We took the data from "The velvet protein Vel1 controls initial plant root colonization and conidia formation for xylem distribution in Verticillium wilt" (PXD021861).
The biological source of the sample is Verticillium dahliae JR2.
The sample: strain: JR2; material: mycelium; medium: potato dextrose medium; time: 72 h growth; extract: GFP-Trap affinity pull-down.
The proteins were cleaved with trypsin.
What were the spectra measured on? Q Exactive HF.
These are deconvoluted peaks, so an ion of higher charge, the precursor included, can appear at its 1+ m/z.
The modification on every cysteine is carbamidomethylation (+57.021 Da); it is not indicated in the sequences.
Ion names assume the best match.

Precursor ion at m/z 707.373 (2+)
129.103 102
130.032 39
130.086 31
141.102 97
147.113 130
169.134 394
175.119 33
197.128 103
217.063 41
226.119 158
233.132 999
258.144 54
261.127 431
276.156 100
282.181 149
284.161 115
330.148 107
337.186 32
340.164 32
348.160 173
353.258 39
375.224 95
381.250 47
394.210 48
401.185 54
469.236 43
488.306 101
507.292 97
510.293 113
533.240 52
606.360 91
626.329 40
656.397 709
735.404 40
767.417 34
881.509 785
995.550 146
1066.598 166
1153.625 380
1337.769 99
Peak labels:
m/z 233.132: a2+
m/z 881.509: y8+
m/z 656.397: y6+
m/z 261.127: b2+
m/z 1153.625: y11+
m/z 348.160: b3+
m/z 1066.598: y10+
m/z 226.119: internal PQ
m/z 282.181: internal PAL
m/z 995.550: y9+
m/z 147.113: y1+
m/z 284.161: b3-CH4SO+
m/z 510.293: internal PALVE
m/z 330.148: b3-H2O+
m/z 197.128: b2-CH4SO+
m/z 129.103: y1-H2O+
m/z 488.306: y4+
m/z 276.156: y2+
m/z 507.292: internal PQPAL
m/z 375.224: y3+
m/z 606.360: internal PQPALV
m/z 401.185: b4-H2O+
m/z 258.144: y2-H2O+
m/z 533.240: b5+
m/z 394.210: internal PQPA
m/z 381.250: internal PALV
m/z 340.164: internal NPQ
m/z 130.086: y1-NH3+
Best hit: M(ox)ISANPQPALVEK
Confidence: 99%
Elemental formula: C61H104N16O20S
Share of listed intensity explained: 86%
Residues whose order the peaks leave open: M1-I2, P6-Q7, P8-A9